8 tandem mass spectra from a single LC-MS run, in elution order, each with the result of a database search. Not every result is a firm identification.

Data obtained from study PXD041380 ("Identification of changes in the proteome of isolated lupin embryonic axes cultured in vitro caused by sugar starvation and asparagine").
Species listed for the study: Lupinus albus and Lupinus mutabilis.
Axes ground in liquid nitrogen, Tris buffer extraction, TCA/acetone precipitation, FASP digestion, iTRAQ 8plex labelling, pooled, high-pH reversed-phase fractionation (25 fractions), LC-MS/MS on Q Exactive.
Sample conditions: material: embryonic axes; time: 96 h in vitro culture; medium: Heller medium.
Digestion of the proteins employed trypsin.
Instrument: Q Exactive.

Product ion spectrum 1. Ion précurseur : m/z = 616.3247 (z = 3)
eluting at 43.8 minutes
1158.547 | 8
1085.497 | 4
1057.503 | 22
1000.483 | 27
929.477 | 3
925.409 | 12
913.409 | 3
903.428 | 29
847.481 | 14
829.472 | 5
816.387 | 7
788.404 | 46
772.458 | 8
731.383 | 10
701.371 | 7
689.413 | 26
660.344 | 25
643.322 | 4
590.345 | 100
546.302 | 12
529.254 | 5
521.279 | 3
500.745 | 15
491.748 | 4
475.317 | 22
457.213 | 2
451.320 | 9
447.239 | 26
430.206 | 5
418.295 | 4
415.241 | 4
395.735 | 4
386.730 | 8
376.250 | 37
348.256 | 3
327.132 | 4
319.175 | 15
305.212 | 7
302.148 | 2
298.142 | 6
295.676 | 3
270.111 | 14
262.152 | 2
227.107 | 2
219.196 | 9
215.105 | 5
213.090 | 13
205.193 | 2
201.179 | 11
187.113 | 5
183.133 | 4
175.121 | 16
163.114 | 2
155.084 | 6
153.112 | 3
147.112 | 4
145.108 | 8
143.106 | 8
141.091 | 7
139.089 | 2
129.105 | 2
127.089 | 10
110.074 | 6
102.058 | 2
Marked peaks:
175.121	y1
262.152	y2
319.175	y3
447.239	y4
546.302	y5
660.344	y6
731.383	y7
788.404	y8
903.428	y9
1000.483	y10
500.745	y10(2+)
1057.503	y11
529.254	y11(2+)
1158.547	y12
376.250	b1
475.317	b2
590.345	b3
689.413	b4
847.481	b6
302.148	y3-NH3
430.206	y4-NH3
643.322	y6-NH3
772.458	b5-H2O
829.472	b6-H2O
348.256	a1
327.132	int GPDG
305.212	intact tag
Candidate: [+304.2054]-AVDVTGPDGANVQGSR [99%]
Monoisotopic mass: 1845.9488 Da | Error: +1.9 ppm | Matched intensity: 70% | Backbone bonds with an ion: 15 of 15

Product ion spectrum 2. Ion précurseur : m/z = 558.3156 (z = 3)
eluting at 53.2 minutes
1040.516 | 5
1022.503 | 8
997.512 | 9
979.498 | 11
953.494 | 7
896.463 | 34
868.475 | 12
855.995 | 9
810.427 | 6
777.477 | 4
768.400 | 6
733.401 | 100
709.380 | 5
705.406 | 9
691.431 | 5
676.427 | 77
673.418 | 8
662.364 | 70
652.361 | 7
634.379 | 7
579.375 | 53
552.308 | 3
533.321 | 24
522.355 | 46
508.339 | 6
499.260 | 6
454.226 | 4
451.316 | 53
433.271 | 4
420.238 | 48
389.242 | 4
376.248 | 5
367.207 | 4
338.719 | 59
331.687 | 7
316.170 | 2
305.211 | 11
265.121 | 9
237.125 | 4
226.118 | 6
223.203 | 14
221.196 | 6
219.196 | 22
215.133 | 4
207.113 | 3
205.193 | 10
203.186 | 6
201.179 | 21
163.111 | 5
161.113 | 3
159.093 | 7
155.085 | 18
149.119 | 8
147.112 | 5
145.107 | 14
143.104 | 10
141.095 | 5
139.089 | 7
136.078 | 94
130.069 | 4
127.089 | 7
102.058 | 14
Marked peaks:
451.316	y1
522.355	y2
579.375	y3
676.427	y4
338.719	y4(2+)
777.477	y5
389.242	y5(2+)
420.238	b1
533.321	b2
662.364	b3
733.401	b4
896.463	b5
997.512	b6
979.498	b6-H2O
705.406	a4
868.475	a5
552.308	prec-H2O(3+)
226.118	int PGA
305.211	intact tag
Candidate: [+304.2054]-DIEAYTPGAK[+304.2054] [99%]
Monoisotopic mass: 1671.9293 Da | Error: -2.6 ppm | Matched intensity: 61% | Backbone bonds with an ion: 9 of 9

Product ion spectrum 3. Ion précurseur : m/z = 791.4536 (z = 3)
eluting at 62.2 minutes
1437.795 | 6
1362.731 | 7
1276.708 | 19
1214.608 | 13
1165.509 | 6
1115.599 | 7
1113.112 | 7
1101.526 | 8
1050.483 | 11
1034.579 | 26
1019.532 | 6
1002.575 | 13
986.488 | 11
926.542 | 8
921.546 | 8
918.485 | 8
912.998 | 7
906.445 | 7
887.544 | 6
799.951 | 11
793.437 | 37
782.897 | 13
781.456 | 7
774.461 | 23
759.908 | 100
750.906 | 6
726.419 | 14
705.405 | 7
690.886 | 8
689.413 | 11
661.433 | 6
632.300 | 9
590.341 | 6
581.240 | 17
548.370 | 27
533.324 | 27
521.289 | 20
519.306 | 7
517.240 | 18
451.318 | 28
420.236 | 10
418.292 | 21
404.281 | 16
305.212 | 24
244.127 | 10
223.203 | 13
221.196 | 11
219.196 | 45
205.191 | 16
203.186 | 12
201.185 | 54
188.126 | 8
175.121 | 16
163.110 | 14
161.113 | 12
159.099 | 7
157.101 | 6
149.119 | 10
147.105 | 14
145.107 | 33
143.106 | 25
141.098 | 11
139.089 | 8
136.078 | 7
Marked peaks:
451.318	y1
548.370	y2
774.461	y4
921.546	y5
926.542	y11(2+)
521.289	b2
906.445	b6
1019.532	b7
726.419	b8(2+)
799.951	b9(2+)
912.998	b11(2+)
305.212	intact tag
Candidate: [+304.2054]-TDGEQALK[+304.2054]FPEPK[+304.2054] [99%]
Monoisotopic mass: 2371.3515 Da | Error: -5.3 ppm | Matched intensity: 19% | Backbone bonds with an ion: 7 of 12

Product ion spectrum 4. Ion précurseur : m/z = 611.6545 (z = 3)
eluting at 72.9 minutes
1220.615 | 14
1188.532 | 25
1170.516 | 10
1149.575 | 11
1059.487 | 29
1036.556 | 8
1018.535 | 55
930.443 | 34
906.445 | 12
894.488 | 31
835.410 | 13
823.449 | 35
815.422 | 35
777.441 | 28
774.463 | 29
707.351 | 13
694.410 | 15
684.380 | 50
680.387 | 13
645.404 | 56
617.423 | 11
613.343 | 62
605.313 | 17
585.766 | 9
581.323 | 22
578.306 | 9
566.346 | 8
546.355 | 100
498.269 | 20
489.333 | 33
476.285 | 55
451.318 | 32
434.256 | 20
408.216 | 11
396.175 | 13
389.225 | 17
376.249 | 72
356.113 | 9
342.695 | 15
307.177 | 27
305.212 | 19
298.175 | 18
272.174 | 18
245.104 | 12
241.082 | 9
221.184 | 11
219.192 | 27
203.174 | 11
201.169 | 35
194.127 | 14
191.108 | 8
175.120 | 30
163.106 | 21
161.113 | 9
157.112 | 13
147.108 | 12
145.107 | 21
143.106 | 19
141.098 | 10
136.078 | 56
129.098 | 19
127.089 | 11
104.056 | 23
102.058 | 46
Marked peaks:
175.120	y1
476.285	y4
613.343	y5
307.177	y5(2+)
684.380	y6
342.695	y6(2+)
815.422	y7
408.216	y7(2+)
930.443	y8
1059.487	y9
1188.532	y10
376.249	b1
489.333	b2
546.355	b3
774.463	b5
1018.535	b7
1149.575	b8
1220.615	b9
298.175	y5-H2O(2+)
1170.516	y10-H2O
585.766	y10-H2O(2+)
104.056	imm M
305.212	intact tag
Candidate: [+304.2054]-ALGVEEDMAHTSIR [99%]
Monoisotopic mass: 1831.9405 Da | Error: +0.6 ppm | Matched intensity: 49% | Backbone bonds with an ion: 11 of 13

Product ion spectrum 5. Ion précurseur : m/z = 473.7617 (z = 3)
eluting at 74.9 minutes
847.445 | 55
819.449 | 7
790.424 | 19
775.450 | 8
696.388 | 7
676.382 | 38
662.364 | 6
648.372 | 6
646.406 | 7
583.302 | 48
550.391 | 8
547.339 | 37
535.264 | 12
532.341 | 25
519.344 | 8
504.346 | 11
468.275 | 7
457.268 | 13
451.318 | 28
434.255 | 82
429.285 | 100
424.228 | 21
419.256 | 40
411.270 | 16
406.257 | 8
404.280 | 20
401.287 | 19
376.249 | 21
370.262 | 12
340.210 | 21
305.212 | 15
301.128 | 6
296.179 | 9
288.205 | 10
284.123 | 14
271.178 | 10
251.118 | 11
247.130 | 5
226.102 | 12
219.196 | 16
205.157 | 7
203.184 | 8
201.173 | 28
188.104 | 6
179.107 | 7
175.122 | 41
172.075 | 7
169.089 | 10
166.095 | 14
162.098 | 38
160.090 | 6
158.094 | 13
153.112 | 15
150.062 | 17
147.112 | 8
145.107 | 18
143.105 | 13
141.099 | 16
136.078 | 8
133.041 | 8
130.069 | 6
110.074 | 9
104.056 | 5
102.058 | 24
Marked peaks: none
Candidate: no confident match

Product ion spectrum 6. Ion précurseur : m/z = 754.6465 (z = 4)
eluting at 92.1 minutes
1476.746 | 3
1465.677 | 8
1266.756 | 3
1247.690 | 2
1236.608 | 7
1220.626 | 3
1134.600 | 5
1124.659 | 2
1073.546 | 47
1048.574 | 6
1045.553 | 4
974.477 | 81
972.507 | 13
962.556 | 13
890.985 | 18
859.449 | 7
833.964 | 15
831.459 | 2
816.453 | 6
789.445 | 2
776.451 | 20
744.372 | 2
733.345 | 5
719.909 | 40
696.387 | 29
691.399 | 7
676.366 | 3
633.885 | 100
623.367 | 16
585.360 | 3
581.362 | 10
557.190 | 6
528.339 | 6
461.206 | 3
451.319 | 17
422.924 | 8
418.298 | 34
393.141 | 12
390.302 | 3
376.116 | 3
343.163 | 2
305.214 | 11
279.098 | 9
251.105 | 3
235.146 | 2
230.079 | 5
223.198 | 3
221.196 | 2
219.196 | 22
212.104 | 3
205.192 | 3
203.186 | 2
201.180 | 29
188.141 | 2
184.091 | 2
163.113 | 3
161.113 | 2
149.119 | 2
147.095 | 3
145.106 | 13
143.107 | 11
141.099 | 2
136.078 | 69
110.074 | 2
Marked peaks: none
Candidate: not identified

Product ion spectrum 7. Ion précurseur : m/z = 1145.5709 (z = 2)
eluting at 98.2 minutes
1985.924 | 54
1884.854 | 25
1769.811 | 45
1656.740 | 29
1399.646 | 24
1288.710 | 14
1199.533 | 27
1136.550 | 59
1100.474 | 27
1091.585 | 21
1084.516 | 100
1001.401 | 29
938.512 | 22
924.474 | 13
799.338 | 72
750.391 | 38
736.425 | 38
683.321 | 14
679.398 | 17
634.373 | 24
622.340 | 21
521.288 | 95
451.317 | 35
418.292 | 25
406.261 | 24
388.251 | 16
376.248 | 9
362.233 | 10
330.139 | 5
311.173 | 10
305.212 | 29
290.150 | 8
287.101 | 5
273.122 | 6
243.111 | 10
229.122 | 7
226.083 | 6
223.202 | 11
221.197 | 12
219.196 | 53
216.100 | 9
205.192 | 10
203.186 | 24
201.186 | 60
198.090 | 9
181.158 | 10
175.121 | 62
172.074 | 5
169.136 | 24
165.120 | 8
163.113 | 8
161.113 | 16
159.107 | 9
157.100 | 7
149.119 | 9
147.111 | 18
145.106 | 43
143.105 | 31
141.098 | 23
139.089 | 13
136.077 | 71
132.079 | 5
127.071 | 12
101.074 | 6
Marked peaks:
175.121	y1
290.150	y2
799.338	y6
1001.401	y8
1100.474	y9
1199.533	y10
1399.646	y12
1656.740	y14
1769.811	y15
1884.854	y16
406.261	b1
521.288	b2
634.373	b3
1091.585	b7
273.122	y2-NH3
1136.550	prec-H2O(2+)
136.077	imm Y
305.212	intact tag
Candidate: [+304.2054]-TDIEQSIVVSDYSQMDR [90%]
Monoisotopic mass: 2289.1101 Da | Error: +7.5 ppm | Matched intensity: 43% | Backbone bonds with an ion: 10 of 16

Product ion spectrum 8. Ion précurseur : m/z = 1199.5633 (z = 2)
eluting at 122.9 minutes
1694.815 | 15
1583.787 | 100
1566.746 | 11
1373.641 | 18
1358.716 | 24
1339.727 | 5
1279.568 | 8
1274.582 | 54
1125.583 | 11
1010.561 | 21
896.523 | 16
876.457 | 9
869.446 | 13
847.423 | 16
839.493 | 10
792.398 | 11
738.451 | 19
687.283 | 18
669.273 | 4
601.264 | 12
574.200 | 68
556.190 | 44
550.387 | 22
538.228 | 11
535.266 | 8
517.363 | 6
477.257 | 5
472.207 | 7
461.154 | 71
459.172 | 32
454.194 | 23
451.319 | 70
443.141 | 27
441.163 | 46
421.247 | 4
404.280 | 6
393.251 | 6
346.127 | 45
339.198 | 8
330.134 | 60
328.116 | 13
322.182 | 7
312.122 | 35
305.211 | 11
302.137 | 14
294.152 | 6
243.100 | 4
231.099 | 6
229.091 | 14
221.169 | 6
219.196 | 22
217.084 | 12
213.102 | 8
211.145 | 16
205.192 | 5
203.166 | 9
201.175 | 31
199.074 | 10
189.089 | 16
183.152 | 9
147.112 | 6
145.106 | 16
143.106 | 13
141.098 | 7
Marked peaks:
451.319	y1
550.387	y2
738.451	y4
839.493	y5
896.523	y6
1010.561	y7
1125.583	y8
1274.582	y9
1373.641	y10
1583.787	y12
792.398	y12(2+)
330.134	b3
459.172	b4
574.200	b5
687.283	b6
1566.746	y12-NH3
1694.815	y13-NH3
847.423	y13-H2O(2+)
312.122	b3-H2O
441.163	b4-H2O
556.190	b5-H2O
669.273	b6-H2O
302.137	a3
211.145	int PL
231.099	int TE
328.116	int DTE-H2O
346.127	int DTE
461.154	int DTED
305.211	intact tag
Candidate: [+42.0106]-ADTEDIQPLVC[+45.9877]DNGTGMVK[+304.2054] [99%]
Monoisotopic mass: 2397.1169 Da | Error: -2.0 ppm | Matched intensity: 70% | Backbone bonds with an ion: 14 of 18